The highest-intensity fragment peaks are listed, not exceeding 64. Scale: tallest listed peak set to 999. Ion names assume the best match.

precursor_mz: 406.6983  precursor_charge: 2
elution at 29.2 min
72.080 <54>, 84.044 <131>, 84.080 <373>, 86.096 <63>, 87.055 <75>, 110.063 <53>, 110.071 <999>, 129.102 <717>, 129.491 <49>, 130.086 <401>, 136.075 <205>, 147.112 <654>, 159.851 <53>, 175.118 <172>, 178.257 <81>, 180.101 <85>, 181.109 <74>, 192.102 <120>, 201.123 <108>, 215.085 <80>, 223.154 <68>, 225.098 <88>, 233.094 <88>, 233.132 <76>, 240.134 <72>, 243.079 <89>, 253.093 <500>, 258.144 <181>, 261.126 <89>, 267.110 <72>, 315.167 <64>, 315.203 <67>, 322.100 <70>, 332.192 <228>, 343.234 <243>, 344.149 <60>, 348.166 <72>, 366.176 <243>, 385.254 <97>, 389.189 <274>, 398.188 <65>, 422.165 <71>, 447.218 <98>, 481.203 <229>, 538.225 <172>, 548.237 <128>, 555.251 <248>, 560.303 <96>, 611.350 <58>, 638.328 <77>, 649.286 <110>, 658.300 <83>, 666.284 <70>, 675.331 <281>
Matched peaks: 147.112: y(1), 332.192: y(3), 447.218: y(4), 560.303: y(5), 675.331: y(6), 253.093: b(2), 366.176: b(3), 481.203: b(4), 538.225: b(5), 666.284: b(6), 129.102: y(1)-H2O, 130.086: y(1)-NH3, 258.144: y(2)-NH3, 315.167: y(3)-NH3, 658.300: y(6)-NH3, 348.166: b(3)-H2O, 225.098: a(2), 398.188: p-NH3++, 84.044: immonium Q-NH3, 84.080: immonium K-NH3, 86.096: immonium L/I, 110.071: immonium H
Assignment: HDIDGQK [near certain, 99%]
Modifications: none | Monoisotopic mass: 811.3824 Da | Explained intensity: 64% | Cleavages seen: 6 of 6 | Neutral mass: 811.382 Da | Order not fixed by the main ion series: none

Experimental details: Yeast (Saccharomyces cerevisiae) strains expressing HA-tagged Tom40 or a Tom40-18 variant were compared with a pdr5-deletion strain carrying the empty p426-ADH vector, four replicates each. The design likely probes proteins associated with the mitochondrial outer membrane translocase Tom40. The sample: organism: Saccharomyces cerevisiae. Digestion was done with trypsin. Dissociation method: HCD.